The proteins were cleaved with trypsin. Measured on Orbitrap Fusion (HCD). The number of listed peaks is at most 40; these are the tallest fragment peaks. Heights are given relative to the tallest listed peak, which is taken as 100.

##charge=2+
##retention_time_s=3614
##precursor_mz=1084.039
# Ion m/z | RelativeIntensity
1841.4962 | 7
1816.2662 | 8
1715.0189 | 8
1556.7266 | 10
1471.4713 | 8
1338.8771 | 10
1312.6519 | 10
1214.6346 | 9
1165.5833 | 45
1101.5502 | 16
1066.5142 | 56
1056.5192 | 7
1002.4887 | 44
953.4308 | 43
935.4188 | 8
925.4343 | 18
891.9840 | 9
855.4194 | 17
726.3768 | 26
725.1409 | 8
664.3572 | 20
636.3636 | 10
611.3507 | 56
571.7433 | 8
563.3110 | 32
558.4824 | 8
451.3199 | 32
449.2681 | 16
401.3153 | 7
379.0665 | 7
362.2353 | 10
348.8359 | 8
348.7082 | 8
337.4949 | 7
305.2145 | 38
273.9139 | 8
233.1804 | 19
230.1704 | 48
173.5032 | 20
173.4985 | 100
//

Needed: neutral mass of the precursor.
Mass (neutral) 2166.063 Da, computed as (m/z − 1.00728) × 2.

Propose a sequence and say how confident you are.
#1 (+304.21)-GSNTC(+57.02)ELVFEDC(+57.02)K(+304.21)	almost certain, 99%

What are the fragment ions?
y1 451.3199, y2 611.3507, y3 726.3768, y4 855.4194, y5 1002.4887, y6 1101.5502, y7 1214.6346, b1 362.2353, b2 449.2681, b3 563.3110, b4 664.3572, b6 953.4308, b7 1066.5142, b8 1165.5833, b9 1312.6519, b11 1556.7266, b6-H2O 935.4188, a4 636.3636, a6 925.4343, whole tag 305.2145